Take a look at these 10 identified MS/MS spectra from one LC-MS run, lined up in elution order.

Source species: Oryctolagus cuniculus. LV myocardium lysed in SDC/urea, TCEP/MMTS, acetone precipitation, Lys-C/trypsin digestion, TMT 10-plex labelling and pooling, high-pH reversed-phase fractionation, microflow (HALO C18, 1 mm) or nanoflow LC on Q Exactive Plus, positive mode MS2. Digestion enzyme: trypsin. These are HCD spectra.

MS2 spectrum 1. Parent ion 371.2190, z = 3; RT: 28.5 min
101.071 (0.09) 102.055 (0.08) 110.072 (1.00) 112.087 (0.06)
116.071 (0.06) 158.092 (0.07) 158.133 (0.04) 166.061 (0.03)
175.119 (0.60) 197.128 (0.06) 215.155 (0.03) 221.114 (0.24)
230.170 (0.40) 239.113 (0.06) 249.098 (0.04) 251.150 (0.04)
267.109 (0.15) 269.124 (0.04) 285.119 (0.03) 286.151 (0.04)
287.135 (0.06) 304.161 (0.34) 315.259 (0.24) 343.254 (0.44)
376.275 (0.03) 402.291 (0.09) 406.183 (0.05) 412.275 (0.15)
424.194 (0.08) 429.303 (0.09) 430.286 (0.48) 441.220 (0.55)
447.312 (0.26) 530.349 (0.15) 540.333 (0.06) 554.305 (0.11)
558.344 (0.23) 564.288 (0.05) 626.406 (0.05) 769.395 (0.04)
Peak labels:
101.071,imm. Q
102.055,imm. E
110.072,imm. H
112.087,imm. R-NH3
158.092,y(1)-NH3
175.119,y(1)
221.114,y(3)²⁺
230.170,tag ion
239.113,internal HE-CO
249.098,internal HE-H2O
251.150,internal IH
267.109,internal HE
286.151,y(2)-H2O
287.135,y(2)-NH3
304.161,y(2)
315.259,a(1)
343.254,b(1)
402.291,a(2)
412.275,b(2)-H2O
424.194,y(3)-NH3
430.286,b(2)
441.220,y(3)
530.349,a(3)
540.333,b(3)-H2O
554.305,y(4)
558.344,b(3)
769.395,y(6)
Possible peptides:
  (tmt)-ISQIHER [almost certain, 98%]

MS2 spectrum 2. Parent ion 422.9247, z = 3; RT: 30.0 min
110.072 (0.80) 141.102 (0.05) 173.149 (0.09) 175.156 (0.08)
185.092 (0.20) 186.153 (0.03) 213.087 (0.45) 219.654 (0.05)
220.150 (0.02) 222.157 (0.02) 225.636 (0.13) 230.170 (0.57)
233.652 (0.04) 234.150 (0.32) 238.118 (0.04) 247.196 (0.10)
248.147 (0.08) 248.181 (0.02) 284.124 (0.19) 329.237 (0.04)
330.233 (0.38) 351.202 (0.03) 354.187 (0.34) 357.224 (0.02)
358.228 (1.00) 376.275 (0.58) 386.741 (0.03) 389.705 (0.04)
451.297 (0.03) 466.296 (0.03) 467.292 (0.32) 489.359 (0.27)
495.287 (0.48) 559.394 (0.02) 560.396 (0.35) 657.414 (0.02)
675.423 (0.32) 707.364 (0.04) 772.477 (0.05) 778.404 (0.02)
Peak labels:
110.072,imm. H
185.092,internal PD-CO
213.087,internal PD
230.170,tag ion
248.147,b(2)²⁺
284.124,internal PDA
330.233,a(1)
354.187,b(4)²⁺
358.228,b(1)
376.275,y(1)
386.741,y(5)²⁺
389.705,b(5)²⁺
467.292,a(2)
489.359,y(2)
495.287,b(2)
560.396,y(3)
657.414,y(4)-H2O
675.423,y(4)
707.364,b(4)
772.477,y(5)
778.404,b(5)
Possible peptides:
  (tmt)-QHPDALK(tmt) [almost certain, 99%]

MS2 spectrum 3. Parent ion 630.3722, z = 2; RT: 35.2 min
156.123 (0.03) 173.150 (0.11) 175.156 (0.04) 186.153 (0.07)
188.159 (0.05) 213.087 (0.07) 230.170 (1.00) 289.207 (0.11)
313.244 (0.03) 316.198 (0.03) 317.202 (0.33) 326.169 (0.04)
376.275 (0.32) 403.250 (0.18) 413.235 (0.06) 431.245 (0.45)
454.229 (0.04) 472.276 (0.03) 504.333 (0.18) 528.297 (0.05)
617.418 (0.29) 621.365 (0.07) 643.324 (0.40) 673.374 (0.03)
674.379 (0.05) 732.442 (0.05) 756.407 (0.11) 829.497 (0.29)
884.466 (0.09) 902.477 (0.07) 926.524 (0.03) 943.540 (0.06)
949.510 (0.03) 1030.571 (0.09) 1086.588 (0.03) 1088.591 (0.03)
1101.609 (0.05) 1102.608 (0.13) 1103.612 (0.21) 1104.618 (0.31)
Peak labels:
213.087,internal PD
230.170,tag ion
289.207,a(1)
317.202,b(1)
326.169,internal PDL
376.275,y(1)
403.250,a(2)
413.235,b(2)-H2O
431.245,b(2)
454.229,internal PDLQ
472.276,y(6)²⁺
504.333,y(2)
528.297,b(3)
617.418,y(3)
621.365,p-H2O²⁺
643.324,b(4)
732.442,y(4)
756.407,b(5)
829.497,y(5)
884.466,b(6)
943.540,y(6)
Possible peptides:
  (tmt)-SNPDLQK(tmt) [almost certain, 99%]

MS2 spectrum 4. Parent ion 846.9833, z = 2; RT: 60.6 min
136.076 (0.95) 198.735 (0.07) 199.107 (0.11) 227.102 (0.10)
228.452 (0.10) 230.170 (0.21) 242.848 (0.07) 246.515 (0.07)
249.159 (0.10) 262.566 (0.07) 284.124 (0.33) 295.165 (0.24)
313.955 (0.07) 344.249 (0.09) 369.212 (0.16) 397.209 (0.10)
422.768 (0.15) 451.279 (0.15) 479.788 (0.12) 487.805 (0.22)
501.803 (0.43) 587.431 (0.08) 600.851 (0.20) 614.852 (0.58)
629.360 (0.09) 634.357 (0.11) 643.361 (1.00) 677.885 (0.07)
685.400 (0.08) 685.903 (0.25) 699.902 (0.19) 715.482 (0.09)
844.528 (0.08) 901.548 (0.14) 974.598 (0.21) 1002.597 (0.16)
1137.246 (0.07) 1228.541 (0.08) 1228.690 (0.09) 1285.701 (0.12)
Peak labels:
136.076,imm. Y
199.107,internal TP
227.102,internal PE
230.170,tag ion
284.124,internal PEG
295.165,y(2)
397.209,internal PEGL
501.803,b(5)²⁺
587.431,b(1)
614.852,b(7)²⁺
634.357,b(8)-H2O²⁺
643.361,b(8)²⁺
699.902,b(9)²⁺
715.482,b(2)
844.528,b(3)
901.548,b(4)
974.598,a(5)
1002.597,b(5)
1228.690,b(7)
1285.701,b(8)
Possible peptides:
  (tmt)-K(tmt)QEGTPEGLYL [almost certain, 99%]

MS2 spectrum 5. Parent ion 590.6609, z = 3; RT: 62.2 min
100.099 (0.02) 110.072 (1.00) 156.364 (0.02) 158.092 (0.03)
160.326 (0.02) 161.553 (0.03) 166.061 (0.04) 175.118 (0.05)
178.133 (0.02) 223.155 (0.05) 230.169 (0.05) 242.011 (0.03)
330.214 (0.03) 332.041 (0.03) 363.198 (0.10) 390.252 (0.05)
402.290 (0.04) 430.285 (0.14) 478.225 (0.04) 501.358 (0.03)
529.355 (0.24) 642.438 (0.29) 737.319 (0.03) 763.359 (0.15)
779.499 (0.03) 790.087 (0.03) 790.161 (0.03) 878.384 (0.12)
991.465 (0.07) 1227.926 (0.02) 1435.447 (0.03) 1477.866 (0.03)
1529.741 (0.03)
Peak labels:
110.072,imm. H
158.092,y(1)-NH3
175.118,y(1)
230.169,tag ion
363.198,y(3)
390.252,b(5)²⁺
402.290,a(2)
430.285,b(2)
478.225,y(4)
501.358,a(3)
529.355,b(3)
642.438,b(4)
763.359,y(7)
779.499,b(5)
878.384,y(8)
991.465,y(9)
Possible peptides:
  (tmt)-TVVLHIDGLDDTSR [almost certain, 99%]

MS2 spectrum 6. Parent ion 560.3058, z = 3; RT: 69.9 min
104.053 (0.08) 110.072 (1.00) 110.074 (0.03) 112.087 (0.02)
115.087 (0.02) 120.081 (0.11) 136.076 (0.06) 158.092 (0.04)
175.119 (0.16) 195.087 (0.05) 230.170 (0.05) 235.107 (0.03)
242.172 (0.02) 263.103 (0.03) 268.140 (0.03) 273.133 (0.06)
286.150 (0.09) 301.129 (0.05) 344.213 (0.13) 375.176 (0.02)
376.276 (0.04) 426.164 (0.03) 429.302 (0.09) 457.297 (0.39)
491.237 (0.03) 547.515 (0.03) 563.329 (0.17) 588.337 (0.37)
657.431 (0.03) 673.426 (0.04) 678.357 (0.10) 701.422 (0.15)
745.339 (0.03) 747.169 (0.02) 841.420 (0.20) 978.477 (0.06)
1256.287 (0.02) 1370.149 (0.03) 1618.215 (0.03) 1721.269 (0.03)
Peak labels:
104.053,imm. M
110.072,imm. H
112.087,imm. R-NH3
120.081,imm. F
136.076,imm. Y
158.092,y(1)-NH3
175.119,y(1)
230.170,tag ion
235.107,internal DF-CO
263.103,internal DF
273.133,internal HY-CO
286.150,y(2)-NH3
301.129,internal HY
344.213,b(1)
426.164,internal YDF
429.302,a(2)
457.297,b(2)
563.329,y(4)
588.337,b(3)
673.426,a(4)
678.357,y(5)
701.422,b(4)
841.420,y(6)
978.477,y(7)
Possible peptides:
  (tmt)-NLMLHYDFLQR [almost certain, 99%]

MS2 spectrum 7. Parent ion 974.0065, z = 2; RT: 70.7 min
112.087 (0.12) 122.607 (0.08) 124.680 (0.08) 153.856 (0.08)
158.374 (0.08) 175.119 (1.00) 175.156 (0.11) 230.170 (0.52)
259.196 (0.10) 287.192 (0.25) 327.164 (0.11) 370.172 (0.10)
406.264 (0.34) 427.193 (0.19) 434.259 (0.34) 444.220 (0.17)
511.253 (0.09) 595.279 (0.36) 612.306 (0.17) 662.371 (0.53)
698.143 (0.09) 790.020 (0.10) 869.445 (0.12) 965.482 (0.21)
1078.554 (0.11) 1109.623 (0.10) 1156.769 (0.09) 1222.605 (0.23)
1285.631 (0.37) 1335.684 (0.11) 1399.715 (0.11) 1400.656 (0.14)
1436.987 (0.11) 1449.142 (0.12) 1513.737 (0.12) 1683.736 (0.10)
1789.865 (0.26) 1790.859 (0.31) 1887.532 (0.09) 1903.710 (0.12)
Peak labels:
112.087,imm. R-NH3
175.119,y(1)
230.170,tag ion
259.196,a(1)
287.192,b(1)
370.172,y(3)-NH3
406.264,a(2)
427.193,y(4)-NH3
434.259,b(2)
444.220,y(4)
595.279,y(6)-NH3
612.306,y(6)
662.371,b(4)
869.445,y(9)
965.482,b(7)
1078.554,b(8)
1222.605,b(10)
1285.631,y(13)
1335.684,b(11)
1400.656,y(14)
1513.737,y(15)
Possible peptides:
  (tmt)-GFLDSSELSGLPAGPDR [almost certain, 99%]

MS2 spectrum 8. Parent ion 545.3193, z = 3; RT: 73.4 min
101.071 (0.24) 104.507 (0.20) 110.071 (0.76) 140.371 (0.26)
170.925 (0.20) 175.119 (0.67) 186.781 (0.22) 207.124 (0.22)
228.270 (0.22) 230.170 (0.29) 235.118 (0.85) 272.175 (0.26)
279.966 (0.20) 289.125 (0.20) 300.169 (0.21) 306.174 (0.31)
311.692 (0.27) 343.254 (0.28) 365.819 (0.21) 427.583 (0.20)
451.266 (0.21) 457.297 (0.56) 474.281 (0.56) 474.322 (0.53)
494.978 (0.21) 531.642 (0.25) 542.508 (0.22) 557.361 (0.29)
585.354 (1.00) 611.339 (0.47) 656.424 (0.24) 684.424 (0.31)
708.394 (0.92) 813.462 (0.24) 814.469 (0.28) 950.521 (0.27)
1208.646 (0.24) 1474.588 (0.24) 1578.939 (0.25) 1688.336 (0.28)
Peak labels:
101.071,imm. Q
110.071,imm. H
175.119,y(1)
207.124,internal PH-CO
230.170,tag ion
235.118,internal PH
272.175,internal WL-CO
300.169,internal WL
306.174,y(4)²⁺
343.254,b(1)
457.297,b(2)
474.281,y(3)
557.361,a(3)
585.354,b(3)
611.339,y(4)
656.424,a(4)
684.424,b(4)
708.394,y(5)
813.462,b(5)
950.521,y(7)
Possible peptides:
  (tmt)-LNQVELPHWLR [almost certain, 99%]

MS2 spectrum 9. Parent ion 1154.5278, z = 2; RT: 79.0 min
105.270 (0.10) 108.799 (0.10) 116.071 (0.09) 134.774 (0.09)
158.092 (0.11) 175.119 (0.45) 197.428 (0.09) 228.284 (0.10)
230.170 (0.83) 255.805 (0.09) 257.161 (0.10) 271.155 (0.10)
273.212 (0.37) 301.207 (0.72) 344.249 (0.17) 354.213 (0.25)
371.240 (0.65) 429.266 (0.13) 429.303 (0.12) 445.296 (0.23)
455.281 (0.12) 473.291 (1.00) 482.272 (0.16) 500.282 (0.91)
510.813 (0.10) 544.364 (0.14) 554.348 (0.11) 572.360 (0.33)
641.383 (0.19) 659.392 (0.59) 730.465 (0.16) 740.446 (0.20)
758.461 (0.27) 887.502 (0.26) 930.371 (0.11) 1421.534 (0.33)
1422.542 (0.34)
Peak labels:
158.092,y(1)-NH3
175.119,y(1)
230.170,tag ion
257.161,y(2)-NH3
273.212,a(1)
301.207,b(1)
344.249,a(2)
354.213,y(3)-NH3
371.240,y(3)
445.296,a(3)
455.281,b(3)-H2O
473.291,b(3)
482.272,y(4)-H2O
500.282,y(4)
544.364,a(4)
554.348,b(4)-H2O
572.360,b(4)
641.383,b(5)-H2O
659.392,b(5)
730.465,a(6)
740.446,b(6)-H2O
758.461,b(6)
887.502,b(7)
1421.534,y(12)
1422.542,y(12) M+1
Possible peptides:
  (tmt)-AATVSVEPAGPC(mmts)C(mmts)WDEPVR [almost certain, 99%]

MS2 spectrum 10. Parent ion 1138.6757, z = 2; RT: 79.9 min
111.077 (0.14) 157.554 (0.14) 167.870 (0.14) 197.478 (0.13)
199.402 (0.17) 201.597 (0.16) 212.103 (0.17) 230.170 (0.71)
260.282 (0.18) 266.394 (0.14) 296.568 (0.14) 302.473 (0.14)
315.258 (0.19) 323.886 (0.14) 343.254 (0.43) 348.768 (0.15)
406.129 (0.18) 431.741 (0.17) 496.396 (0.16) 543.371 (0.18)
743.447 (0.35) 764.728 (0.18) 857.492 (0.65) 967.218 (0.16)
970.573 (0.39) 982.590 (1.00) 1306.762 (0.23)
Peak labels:
212.103,internal PN
230.170,tag ion
315.258,a(1)
343.254,b(1)
543.371,b(3)
743.447,b(5)
857.492,b(6)
970.573,b(7)
982.590,y(9)
1306.762,y(12)
Possible peptides:
  (tmt)-ILSAENIPNLPPGGGLAGK(tmt) [highly likely, 90%]